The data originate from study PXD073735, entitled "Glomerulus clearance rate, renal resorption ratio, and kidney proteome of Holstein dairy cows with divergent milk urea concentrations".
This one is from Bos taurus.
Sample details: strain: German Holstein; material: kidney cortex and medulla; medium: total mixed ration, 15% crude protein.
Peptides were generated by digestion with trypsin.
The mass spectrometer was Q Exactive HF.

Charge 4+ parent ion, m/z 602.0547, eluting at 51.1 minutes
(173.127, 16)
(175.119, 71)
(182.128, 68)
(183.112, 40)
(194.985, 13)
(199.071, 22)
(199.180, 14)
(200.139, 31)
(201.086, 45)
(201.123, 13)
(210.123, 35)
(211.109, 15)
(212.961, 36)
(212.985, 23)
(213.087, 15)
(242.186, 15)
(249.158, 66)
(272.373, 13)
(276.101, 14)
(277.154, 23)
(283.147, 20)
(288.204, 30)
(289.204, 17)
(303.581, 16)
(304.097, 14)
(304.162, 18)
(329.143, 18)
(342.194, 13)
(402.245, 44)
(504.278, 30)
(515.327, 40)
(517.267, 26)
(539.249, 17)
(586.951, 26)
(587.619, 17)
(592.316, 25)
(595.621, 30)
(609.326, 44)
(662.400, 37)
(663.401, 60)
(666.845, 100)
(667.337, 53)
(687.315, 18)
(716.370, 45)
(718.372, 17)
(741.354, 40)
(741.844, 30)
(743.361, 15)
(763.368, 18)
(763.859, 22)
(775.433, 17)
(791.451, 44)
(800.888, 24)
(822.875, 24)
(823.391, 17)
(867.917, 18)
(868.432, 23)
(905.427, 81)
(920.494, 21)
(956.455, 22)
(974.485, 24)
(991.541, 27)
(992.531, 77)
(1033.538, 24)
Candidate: QVQTLTC[Propionamide]EVDALKGTNESLER [probable, 90%]
Mods: propionamide on C7; Elemental formula: C99H169N29O38S; Calculated mass: 2404.1904 Da; Cleavages seen: 9 of 20; From protein: Vimentin (VIM, P48616); Organism: Bos taurus; Residues whose order the peaks leave open: Q1-T6, C7-E8, A11-L12, G14-E17, S18-L19
Explained peaks:
* 175.119 = y1
* 304.162 = y2
* 504.278 = y4
* 905.427 = y8
* 1033.538 = y9
* 517.267 = y9²⁺
* 609.326 = y11²⁺
* 666.845 = y12²⁺
* 716.370 = y13²⁺
* 867.917 = y15²⁺
* 210.123 = b2-H2O
* 211.109 = b2-NH3
* 956.455 = b8-H2O
* 200.139 = a2